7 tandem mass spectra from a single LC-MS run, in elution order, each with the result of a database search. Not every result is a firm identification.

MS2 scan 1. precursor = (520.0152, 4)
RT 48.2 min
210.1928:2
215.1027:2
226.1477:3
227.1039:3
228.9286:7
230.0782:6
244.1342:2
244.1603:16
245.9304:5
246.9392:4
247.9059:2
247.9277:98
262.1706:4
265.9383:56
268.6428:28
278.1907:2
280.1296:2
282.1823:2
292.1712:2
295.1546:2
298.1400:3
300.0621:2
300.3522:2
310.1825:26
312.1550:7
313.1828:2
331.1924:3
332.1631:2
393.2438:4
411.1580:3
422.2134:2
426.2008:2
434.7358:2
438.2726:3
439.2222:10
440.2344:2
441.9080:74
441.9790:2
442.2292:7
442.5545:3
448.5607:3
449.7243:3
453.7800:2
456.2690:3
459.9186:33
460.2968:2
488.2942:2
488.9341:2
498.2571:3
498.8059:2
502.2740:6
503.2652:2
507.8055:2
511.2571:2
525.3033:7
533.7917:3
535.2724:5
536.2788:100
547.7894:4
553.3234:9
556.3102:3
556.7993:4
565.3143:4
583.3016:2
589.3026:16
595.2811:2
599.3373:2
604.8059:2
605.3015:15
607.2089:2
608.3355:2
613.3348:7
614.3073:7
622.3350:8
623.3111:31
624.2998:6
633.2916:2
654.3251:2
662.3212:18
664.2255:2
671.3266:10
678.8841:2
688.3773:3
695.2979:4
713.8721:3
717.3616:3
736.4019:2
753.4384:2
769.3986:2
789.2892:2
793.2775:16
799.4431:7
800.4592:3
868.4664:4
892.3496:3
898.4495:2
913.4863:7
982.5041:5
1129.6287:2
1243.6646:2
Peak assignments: 310.1825 is y2 +ER[+6.0201] | 439.2222 is y3 +E | 536.2788 is y4 +P | 268.6428 is y4++ | 623.3111 is y5 +S | 312.1550 is y5++ | 736.4019 is y6 +L | 262.1706 is b2 +EK[+4.0251] | 614.3073 is b10++ | 671.3266 is b11++ +N | 292.1712 is y2-H2O | 605.3015 is y5-H2O | 244.1603 is b2-H2O | 331.1924 is b3-H3PO4 | 411.1580 is b3-H2O | 769.3986 is b6-H2O | 898.4495 is b7-H2O | 449.7243 is b7-H2O++ | 498.2571 is b8-H2O++ | 507.8055 is b9-H3PO4++ | 547.7894 is b9-H2O++ | 1129.6287 is b10-H3PO4 | 565.3143 is b10-H3PO4++ | 1243.6646 is b11-H3PO4 | 622.3350 is b11-H3PO4++ | 662.3212 is b11-H2O++ | 678.8841 is b12-H3PO4++ | 426.2008 is internal PVDN | 442.2292 is internal VDNL | 488.2942 is internal PVR[+6.0201]E
Ranking:
  EK[+4.0251]S[+79.9663]PVR[+6.0201]EPVDNLSPEER[+6.0201] | 0.99
PTMs: a SILAC label on K2, phosphorylation on S3, a heavy SILAC label on R6 and a heavy SILAC label on R17 | Calculated mass: 2076.0229 Da | Backbone bonds with an ion: 7 of 16 | Protein's organism: Homo sapiens

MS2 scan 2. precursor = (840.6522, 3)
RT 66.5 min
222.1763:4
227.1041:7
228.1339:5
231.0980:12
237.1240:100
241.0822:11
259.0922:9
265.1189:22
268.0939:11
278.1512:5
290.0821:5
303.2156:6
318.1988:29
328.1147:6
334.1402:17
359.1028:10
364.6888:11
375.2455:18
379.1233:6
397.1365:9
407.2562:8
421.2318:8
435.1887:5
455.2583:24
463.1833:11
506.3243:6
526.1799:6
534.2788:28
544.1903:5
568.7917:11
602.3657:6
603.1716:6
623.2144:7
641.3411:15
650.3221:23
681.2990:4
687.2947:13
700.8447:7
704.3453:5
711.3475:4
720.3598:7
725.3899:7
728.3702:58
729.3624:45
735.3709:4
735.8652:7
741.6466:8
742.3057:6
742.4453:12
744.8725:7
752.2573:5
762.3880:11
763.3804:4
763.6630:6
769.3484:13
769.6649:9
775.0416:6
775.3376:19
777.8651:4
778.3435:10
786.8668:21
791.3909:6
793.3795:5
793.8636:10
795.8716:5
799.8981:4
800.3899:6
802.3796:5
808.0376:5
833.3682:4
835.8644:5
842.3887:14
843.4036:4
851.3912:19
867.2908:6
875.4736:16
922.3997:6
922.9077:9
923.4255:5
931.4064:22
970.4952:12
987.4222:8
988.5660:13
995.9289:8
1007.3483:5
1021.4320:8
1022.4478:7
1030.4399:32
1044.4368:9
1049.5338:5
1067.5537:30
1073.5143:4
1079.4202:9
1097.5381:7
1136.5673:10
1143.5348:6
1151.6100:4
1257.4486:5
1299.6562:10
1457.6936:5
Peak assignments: 318.1988 is y2 +HR[+6.0201] | 455.2583 is y3 +H | 228.1339 is y3++ | 641.3411 is y4 +W | 728.3702 is y5 +S | 364.6888 is y5++ | 421.2318 is y6++ +I | 970.4952 is y7 +E | 1067.5537 is y8 +P | 534.2788 is y8++ | 778.3435 is y12++ | 835.8644 is y13++ +D | 265.1189 is b2 +TY | 711.3475 is y5-NH3 | 1049.5338 is y8-H2O | 1136.5673 is y9-H3PO4 | 568.7917 is y9-H3PO4++ | 650.3221 is y10-H3PO4++ | 700.8447 is y11-H3PO4++ | 1457.6936 is y12-H3PO4 | 729.3624 is y12-H3PO4++ | 769.3484 is y12-H2O++ | 786.8668 is y13-H3PO4++ | 851.3912 is y14-H3PO4++ | 931.4064 is y15-H3PO4++ | 995.9289 is y16-H3PO4++ | 1079.4202 is y17-H3PO4++ | 334.1402 is b3-H3PO4 | 463.1833 is b4-H3PO4 | 623.2144 is b5-H3PO4 | 752.2573 is b6-H3PO4 | 867.2908 is b7-H3PO4 | 237.1240 is a2 | 227.1041 is internal PE | 290.0821 is internal EC[+57.0215]
Ranking:
  TYS[+79.9663]EC[+57.0215]EDGTYS[+79.9663]PEISWHHR[+6.0201] | 0.98
PTMs: phosphorylation on S3, carbamidomethylation on C5, phosphorylation on S11 and a heavy SILAC label on R19 | Calculated mass: 2518.9234 Da | Backbone bonds with an ion: 10 of 18 | Protein's organism: Homo sapiens

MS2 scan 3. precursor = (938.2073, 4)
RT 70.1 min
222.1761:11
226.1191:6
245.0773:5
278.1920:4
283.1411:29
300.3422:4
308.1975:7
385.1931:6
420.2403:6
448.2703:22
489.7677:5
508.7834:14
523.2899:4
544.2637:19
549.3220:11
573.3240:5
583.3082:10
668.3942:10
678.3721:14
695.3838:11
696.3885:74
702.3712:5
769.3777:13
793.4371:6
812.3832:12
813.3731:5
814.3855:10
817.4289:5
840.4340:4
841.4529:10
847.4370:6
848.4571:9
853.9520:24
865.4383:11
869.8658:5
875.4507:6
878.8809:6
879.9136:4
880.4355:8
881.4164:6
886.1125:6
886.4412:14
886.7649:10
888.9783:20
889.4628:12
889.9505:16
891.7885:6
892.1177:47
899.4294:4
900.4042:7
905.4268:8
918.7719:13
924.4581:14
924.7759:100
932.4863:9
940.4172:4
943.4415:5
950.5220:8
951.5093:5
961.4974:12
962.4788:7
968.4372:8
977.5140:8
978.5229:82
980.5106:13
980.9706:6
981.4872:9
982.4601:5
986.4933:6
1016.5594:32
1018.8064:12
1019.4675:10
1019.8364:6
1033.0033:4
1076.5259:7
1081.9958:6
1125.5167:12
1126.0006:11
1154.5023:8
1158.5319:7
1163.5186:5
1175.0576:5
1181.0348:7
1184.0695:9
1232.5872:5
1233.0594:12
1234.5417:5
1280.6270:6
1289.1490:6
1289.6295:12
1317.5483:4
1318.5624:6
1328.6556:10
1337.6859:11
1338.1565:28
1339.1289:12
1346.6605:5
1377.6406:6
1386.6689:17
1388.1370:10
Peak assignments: 222.1761 is y2 +AK[+4.0251] | 448.2703 is y4 +PE | 549.3220 is y5 +T | 678.3721 is y6 +E | 848.4571 is y8 +GL | 1016.5594 is y10 +PA | 508.7834 is y10++ | 1346.6605 is y13 +NSE | 853.9520 is y16++ +PTR[+6.0201] | 980.9706 is y18++ +SS[+79.9663] | 1081.9958 is y20++ +SD | 1125.5167 is y21++ +S | 1233.0594 is y23++ +SQ | 1386.6689 is y26++ +PPL | 924.7759 is y26+++ | 1018.8064 is y29+++ +PGQ | 420.2403 is b4 | 583.3082 is b5 +Y | 696.3885 is b6 +I | 793.4371 is b7 +P | 978.5229 is b9 +GQ | 489.7677 is b9++ | 1328.6556 is y13-H2O | 1033.0033 is y20-H3PO4++ | 1076.5259 is y21-H3PO4++ | 1181.0348 is y22-NH3++ | 1184.0695 is y23-H3PO4++ | 1289.1490 is y25-H3PO4++ | 1337.6859 is y26-H3PO4++ | 1377.6406 is y26-H2O++ | 961.4974 is b9-NH3 | 886.4412 is b17-H2O++ | 668.3942 is a6 | 950.5220 is a9 | 226.1191 is internal QP | 283.1411 is internal PGQ | 308.1975 is internal PPL | 523.2899 is internal PPLSQ
Ranking:
  TGK[+4.0251]EYIPGQPPLSQSSDSS[+79.9663]PTR[+6.0201]NSEPAGLETPEAK[+4.0251] | 0.70
  TGK[+4.0251]EYIPGQPPLSQSSDS[+79.9663]SPTR[+6.0201]NSEPAGLETPEAK[+4.0251] | 0.20
  TGK[+4.0251]EYIPGQPPLSQSS[+79.9663]DSSPTR[+6.0201]NSEPAGLETPEAK[+4.0251] | 0.05
Same sequence; the site is what is uncertain.
Protein's organism: Homo sapiens

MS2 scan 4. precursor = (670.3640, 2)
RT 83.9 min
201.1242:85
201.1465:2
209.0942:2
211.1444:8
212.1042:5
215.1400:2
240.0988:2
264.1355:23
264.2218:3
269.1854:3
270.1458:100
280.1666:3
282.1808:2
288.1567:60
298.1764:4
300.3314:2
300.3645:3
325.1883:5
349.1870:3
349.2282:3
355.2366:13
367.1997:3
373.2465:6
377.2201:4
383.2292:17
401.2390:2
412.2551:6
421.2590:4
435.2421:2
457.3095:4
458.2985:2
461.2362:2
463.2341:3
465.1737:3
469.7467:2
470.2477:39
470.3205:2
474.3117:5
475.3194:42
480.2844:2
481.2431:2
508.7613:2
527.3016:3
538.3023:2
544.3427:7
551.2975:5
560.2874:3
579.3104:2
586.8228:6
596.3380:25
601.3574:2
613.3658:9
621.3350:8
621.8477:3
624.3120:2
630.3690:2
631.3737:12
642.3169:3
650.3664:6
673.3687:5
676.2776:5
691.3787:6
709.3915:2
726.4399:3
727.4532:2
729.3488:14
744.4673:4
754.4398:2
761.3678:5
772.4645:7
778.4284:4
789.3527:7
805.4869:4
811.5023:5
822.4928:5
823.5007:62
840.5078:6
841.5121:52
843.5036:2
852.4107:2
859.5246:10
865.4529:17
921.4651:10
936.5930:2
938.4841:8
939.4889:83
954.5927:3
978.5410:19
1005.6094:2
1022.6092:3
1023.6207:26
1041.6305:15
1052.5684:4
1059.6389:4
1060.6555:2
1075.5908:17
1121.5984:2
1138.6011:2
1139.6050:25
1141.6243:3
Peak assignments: 264.2218 is y2 +IK[+4.0251] | 475.3194 is y4 +PN | 642.3169 is y5 +S[+79.9663] | 729.3488 is y6 +S | 939.4889 is y8 +PL | 470.2477 is y8++ | 1052.5684 is y9 +L | 1139.6050 is y10 +S | 201.1242 is b2 +TV | 288.1567 is b3 +S | 401.2390 is b4 +L | 457.3095 is y4-H2O | 544.3427 is y5-H3PO4 | 624.3120 is y5-H2O | 631.3737 is y6-H3PO4 | 841.5121 is y8-H3PO4 | 421.2590 is y8-H3PO4++ | 954.5927 is y9-H3PO4 | 1041.6305 is y10-H3PO4 | 1121.5984 is y10-H2O | 270.1458 is b3-H2O | 383.2292 is b4-H2O | 480.2844 is b5-H2O | 373.2465 is a4 | 211.1444 is internal LP | 212.1042 is internal PN | 280.1666 is internal SLP-H2O | 298.1764 is internal SLP | 325.1883 is internal PNI | 465.1737 is internal PLSS[+79.9663] | 676.2776 is internal PLSS[+79.9663]PN
Ranking:
  TVSLPLSS[+79.9663]PNIK[+4.0251] | 0.99
PTMs: phosphorylation on S8 and a SILAC label on K12 | Calculated mass: 1338.7098 Da | Backbone bonds with an ion: 7 of 11 | Protein's organism: Homo sapiens

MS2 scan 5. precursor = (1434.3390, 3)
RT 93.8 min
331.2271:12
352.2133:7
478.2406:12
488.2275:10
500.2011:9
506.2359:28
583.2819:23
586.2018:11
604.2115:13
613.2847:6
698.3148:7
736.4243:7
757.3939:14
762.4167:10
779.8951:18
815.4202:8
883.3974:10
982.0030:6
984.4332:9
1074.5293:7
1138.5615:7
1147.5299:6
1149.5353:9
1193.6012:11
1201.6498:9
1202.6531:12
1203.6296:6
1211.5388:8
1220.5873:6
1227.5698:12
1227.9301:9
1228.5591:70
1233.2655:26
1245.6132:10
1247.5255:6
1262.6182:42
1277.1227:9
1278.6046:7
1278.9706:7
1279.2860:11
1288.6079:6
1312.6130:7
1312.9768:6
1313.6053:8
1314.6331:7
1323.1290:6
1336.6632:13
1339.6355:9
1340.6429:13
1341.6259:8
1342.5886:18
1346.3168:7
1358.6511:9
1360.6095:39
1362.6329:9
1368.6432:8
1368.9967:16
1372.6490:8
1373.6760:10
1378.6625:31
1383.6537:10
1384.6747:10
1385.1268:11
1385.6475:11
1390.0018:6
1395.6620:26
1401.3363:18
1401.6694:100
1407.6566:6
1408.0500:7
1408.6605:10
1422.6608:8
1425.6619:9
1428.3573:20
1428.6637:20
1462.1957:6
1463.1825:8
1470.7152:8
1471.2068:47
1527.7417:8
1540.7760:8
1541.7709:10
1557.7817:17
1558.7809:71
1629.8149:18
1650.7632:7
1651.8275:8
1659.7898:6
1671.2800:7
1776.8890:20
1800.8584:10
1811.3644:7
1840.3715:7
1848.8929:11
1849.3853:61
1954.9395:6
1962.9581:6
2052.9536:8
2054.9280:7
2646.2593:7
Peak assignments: 352.2133 is y3 +NSK[+4.0251] | 583.2819 is y5 +C[+57.0215]A | 698.3148 is y6 +D | 883.3974 is y8 +GQ | 984.4332 is y9 +T | 1228.5591 is y11 +PF | 1558.7809 is y14 +PTK[+4.0251] | 779.8951 is y14++ | 1629.8149 is y15 +A | 815.4202 is y15++ | 1776.8890 is y16 +F | 1962.9581 is y18 +SV | 982.0030 is y18++ | 1074.5293 is y20++ +GQ | 1138.5615 is y22++ +GA | 1277.1227 is y25++ +GGY | 1358.6511 is y26++ +Y | 1422.6608 is y27++ +Q | 1471.2068 is y28++ +P | 1527.7417 is y29++ +L | 1659.7898 is y31++ +TY | 1800.8584 is y34++ +PAN | 1849.3853 is y35++ +P | 1346.3168 is y38+++ +TTH | 1378.6625 is y39+++ +P | 604.2115 is b5 | 1247.5255 is b11 | 1360.6095 is b12 +L | 1211.5388 is y11-NH3 | 1540.7760 is y14-H2O | 1541.7709 is y14-NH3 | 1462.1957 is y28-H2O++ | 1840.3715 is y35-H2O++ | 506.2359 is b5-H3PO4 | 586.2018 is b5-H2O | 1149.5353 is b11-H3PO4 | 1262.6182 is b12-H3PO4 | 1342.5886 is b12-H2O | 1650.7632 is b15-H3PO4 | 1323.1290 is b26-H3PO4++ | 1401.6694 is precursor-H3PO4+++ | 1428.3573 is precursor-H2O+++ | 1428.6637 is precursor-NH3+++ | 331.2271 is internal PTK[+4.0251]
Ranking:
  S[+79.9663]PTTHPPANTYLPQYGGYGAGQSVFAPTK[+4.0251]PFTGQDC[+57.0215]ANSK[+4.0251] | 0.90
PTMs: phosphorylation on S1, a SILAC label on K29, carbamidomethylation on C36 and a SILAC label on K40 | Calculated mass: 4299.9813 Da | Backbone bonds with an ion: 22 of 39 | Protein's organism: Homo sapiens

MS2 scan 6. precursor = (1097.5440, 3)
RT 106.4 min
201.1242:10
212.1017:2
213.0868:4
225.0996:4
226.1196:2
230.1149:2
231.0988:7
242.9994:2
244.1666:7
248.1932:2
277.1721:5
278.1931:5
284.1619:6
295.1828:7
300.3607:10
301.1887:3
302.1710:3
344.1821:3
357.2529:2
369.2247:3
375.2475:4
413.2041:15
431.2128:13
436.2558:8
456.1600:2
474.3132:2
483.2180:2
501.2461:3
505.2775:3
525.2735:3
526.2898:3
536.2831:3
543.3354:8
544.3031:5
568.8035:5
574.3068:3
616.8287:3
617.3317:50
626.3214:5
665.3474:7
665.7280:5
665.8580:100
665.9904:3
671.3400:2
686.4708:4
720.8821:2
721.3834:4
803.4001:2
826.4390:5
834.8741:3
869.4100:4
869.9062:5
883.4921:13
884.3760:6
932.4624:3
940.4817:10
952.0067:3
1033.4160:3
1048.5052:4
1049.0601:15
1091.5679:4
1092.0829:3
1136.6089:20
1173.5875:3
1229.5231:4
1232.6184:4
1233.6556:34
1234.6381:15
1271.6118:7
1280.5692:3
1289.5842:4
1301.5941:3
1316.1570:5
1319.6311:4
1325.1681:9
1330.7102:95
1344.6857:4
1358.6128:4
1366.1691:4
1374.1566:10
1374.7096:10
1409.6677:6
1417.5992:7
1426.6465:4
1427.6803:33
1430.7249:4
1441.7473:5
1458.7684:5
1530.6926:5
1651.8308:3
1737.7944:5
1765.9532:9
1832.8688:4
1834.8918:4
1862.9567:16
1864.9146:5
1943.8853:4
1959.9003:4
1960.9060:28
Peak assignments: 295.1828 is y2 +NR[+6.0201] | 525.2735 is y4 +TE | 626.3214 is y5 +T | 826.4390 is y7 +SL | 940.4817 is y8 +N | 1136.6089 is y10 +PV | 568.8035 is y10++ | 1233.6556 is y11 +P | 617.3317 is y11++ | 1330.7102 is y12 +P | 665.8580 is y12++ | 1458.7684 is y13 +Q | 1765.9532 is y16 +PPL | 883.4921 is y16++ | 1091.5679 is y19++ +R[+6.0201]SS[+79.9663] | 1374.1566 is y24++ | 201.1242 is b2 +SL | 302.1710 is b3 +T | 431.2128 is b4 +E | 544.3031 is b5 +I | 1271.6118 is b11 | 1832.8688 is b16 | 1960.9060 is b17 +Q | 277.1721 is y2-H2O | 1441.7473 is y13-NH3 | 720.8821 is y13-H2O++ | 1325.1681 is y24-H3PO4++ | 284.1619 is b3-H2O | 413.2041 is b4-H2O | 526.2898 is b5-H2O | 1427.6803 is b13-H3PO4 | 1943.8853 is b17-NH3 | 213.0868 is internal TE-H2O | 226.1196 is internal QP | 231.0988 is internal TE | 344.1821 is internal LTE | 436.2558 is internal PPLQ | 505.2775 is internal PPPVN | 721.3834 is y13-H2O++ 13C
Ranking:
  SLTEISTDFDR[+6.0201]SS[+79.9663]PPLQPPPVNSLTTENR[+6.0201] | 0.80
  SLTEISTDFDR[+6.0201]S[+79.9663]SPPLQPPPVNSLTTENR[+6.0201] | 0.15
Same sequence; the site is what is uncertain.
Protein's organism: Homo sapiens

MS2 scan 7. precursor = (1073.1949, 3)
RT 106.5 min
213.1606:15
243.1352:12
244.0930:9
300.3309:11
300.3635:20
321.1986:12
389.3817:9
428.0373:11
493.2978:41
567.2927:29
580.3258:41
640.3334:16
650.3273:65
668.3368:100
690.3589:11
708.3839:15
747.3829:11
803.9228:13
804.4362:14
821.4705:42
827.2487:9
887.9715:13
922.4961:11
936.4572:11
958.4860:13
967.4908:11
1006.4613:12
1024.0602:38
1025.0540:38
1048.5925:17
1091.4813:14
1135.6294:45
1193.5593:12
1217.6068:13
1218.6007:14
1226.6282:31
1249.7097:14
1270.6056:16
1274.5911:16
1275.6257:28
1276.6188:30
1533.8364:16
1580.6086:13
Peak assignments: 493.2978 is y5 | 580.3258 is y6 +S | 708.3839 is y7 +Q | 821.4705 is y8 +L | 1048.5925 is y10 +NL | 1135.6294 is y11 +S | 1533.8364 is y15 | 1275.6257 is y25++ | 567.2927 is b6 | 668.3368 is b7 +T | 804.4362 is y8-NH3 | 1218.6007 is y24-NH3++ | 650.3273 is b7-H2O | 747.3829 is b8-H2O | 1226.6282 is b13-H3PO4 | 936.4572 is b20-H3PO4++
Ranking:
  HSVTAATPPPS[+79.9663]PTSGESGDLLSNLLQSPSSAK[+4.0251] | 0.75
  HSVTAATPPPSPTS[+79.9663]GESGDLLSNLLQSPSSAK[+4.0251] | 0.05
Same sequence; the site is what is uncertain.
Protein's organism: Homo sapiens

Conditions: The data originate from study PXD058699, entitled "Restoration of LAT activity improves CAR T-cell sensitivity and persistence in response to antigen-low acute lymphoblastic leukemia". The origin of the sample is Homo sapiens. SDS/TCEP lysis, SP3 digestion with Lys-C/trypsin, TiO2 then Fe-NTA phosphopeptide enrichment, high-pH C18 fractionation into 12 concatenated fractions; SILAC (light/medium/heavy) analysed on Q Exactive HF-X. Conditions of this sample: strain: Jurkat (CD22BBz CAR clone) co-incubated with NALM6; material: cells; time: 15 min co-incubation; extract: phosphopeptides (TiO2 and Fe-NTA enrichment); fraction: high pH fraction 11. Protein cleavage by trypsin. Measured on Q Exactive HF-X (HCD).